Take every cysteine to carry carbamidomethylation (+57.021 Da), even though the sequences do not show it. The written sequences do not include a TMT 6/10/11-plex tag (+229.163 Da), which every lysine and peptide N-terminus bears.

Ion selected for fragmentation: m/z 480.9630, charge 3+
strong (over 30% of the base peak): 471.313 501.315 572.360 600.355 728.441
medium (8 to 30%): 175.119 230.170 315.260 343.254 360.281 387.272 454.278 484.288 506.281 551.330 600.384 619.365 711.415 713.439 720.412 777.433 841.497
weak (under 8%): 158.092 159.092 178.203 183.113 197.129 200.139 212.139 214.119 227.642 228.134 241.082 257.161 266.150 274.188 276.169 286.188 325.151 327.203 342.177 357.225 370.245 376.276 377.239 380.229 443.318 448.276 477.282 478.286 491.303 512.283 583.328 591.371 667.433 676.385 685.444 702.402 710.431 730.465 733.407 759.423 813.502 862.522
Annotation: 158.092 [y1-17]; 175.119 [y1]; 200.139 [QV-28 internal]; 214.119 [VN internal]; 228.134 [QV internal]; 230.170 [intact tag]; 257.161 [y2-17]; 274.188 [y2]; 315.260 [a1]; 327.203 [VNL internal]; 342.177 [QVN internal]; 343.254 [b1]; 370.245 [y3-17]; 387.272 [y3]; 443.318 [a2]; 471.313 [b2]; 484.288 [y4-17]; 501.315 [y4]; 572.360 [a3]; 583.328 [b3-17]; 600.355 [b3]; 600.384 [y5]; 685.444 [a4]; 711.415 [y6-17]; 713.439 [b4]; 728.441 [y6]; 813.502 [a5]; 841.497 [b5]
Likeliest peptide: LQELQVNLVR
Estimated probability: 0.99
Elemental formula: C61[13C]4H114N17[15N]O18 | Precursor mass error: +0.6 ppm | Share of listed intensity explained: 67% | Protein match: Histidine ammonia-lyase (Hal, P35492) | Observed mass: 1439.867 Da | Order not shown by the fragments: none

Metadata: The origin of the sample is Mus musculus. Liver lysed in 8 M urea/TEAB, digested with LysC and trypsin, TMT 10-plex labelled, basic pH reverse-phase fractionation into 24 fractions, each run 2 h on Easy nLC 1200 with Orbitrap Fusion Lumos, HCD MS2. Conditions of this sample: run type: fraction series; material: liver; genotype: Hlcs floxed; time: 24 h fasted; tmt mix: eGFP-injected control and iCre-injected Hlcs liver knockout; fraction: 8. Proteolysis was carried out with trypsin. How were the spectra acquired? On Orbitrap Fusion Lumos, using HCD.